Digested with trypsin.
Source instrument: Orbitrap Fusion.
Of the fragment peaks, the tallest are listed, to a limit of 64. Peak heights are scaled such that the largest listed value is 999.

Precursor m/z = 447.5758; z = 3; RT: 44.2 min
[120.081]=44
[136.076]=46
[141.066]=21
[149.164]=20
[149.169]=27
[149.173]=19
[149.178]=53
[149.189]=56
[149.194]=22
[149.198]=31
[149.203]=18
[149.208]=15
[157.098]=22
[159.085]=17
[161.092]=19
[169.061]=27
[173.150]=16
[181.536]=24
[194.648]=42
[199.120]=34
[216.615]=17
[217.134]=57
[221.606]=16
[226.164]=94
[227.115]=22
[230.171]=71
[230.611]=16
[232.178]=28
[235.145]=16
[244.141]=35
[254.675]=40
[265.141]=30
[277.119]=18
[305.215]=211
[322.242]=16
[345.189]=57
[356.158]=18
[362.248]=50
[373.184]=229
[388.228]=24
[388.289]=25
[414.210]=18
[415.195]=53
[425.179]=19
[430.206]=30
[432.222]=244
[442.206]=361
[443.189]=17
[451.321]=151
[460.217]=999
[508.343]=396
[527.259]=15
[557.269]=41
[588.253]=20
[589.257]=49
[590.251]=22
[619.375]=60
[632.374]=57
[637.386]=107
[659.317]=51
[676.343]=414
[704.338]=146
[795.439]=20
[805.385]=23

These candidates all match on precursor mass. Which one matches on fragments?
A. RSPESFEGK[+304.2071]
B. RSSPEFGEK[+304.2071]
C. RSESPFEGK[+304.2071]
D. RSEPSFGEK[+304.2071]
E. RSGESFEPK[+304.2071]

C
The number of matched b and y ions is 8 for A, 6 for B, 11 for C, 7 for D and 4 for E.

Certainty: 0.99
Matched peaks: immonium F = 120.081, b4-H2O 2+ = 221.606, y1 2+ = 226.164, b2-NH3 = 227.115, b4 2+ = 230.611, b2 = 244.141, y2 2+ = 254.675, internal FE = 277.119, intact tag = 305.215, a3 = 345.189, b3-NH3 = 356.158, b3 = 373.184, a4 = 432.222, b4-H2O = 442.206, b4-NH3 = 443.189, y1 = 451.321, b4 = 460.217, y2 = 508.343, b5 = 557.269, y3-H2O = 619.375, y3 = 637.386, a6 = 676.343, b6 = 704.338